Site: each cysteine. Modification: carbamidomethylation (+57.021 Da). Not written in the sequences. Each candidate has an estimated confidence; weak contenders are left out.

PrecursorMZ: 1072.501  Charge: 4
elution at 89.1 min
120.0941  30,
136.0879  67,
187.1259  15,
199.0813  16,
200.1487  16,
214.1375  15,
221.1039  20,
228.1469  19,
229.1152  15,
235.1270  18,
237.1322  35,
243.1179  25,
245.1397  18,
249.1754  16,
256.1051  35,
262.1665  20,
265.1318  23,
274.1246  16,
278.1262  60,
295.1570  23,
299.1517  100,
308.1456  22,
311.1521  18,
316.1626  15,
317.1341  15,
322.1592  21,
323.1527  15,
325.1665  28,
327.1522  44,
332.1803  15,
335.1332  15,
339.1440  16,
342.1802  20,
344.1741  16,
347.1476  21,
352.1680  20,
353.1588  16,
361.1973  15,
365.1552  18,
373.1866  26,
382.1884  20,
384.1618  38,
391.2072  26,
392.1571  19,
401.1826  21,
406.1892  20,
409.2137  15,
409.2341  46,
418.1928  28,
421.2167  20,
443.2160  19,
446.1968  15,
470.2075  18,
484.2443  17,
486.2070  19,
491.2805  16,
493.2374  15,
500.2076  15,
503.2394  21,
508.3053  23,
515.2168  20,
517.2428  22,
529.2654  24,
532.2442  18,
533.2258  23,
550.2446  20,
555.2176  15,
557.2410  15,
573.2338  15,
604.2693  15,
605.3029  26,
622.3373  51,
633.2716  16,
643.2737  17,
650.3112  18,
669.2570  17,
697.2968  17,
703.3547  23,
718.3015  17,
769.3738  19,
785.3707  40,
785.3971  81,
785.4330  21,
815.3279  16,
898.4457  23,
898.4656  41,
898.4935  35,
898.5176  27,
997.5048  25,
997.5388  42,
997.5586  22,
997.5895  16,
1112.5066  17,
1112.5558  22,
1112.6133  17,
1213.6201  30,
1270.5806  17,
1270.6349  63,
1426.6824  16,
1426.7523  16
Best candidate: YYGFFSYNGAGVGNGPTYNQVNLLTYGVGTDVLYNVFSR
Confidence: fairly high
Other possibilities: none
PTMs: none; Matched intensity: 23%; Measured neutral mass: 4285.975 Da; Residues the ladder does not order: Y1-G3, F4-Y26, G27-V28, F37-R39
Identified fragments:
335.1332  internal-YNG
342.1802  internal-NQV
352.1680  internal-GFF
384.1618  b3
391.2072  y3-H2O
409.2137  y3
491.2805  y4-NH3
508.3053  y4
604.2693  internal-PTYNQ
605.3029  y5-NH3
622.3373  y5
785.3971  y6
898.4656  y7
997.5388  y8
1112.5558  y9
1213.6201  y10
1270.6349  y11
1426.7523  y13

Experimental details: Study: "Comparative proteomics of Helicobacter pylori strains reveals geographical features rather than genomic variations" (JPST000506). Sample details: organism: Helicobacter pylori. The enzyme used for digestion was trypsin.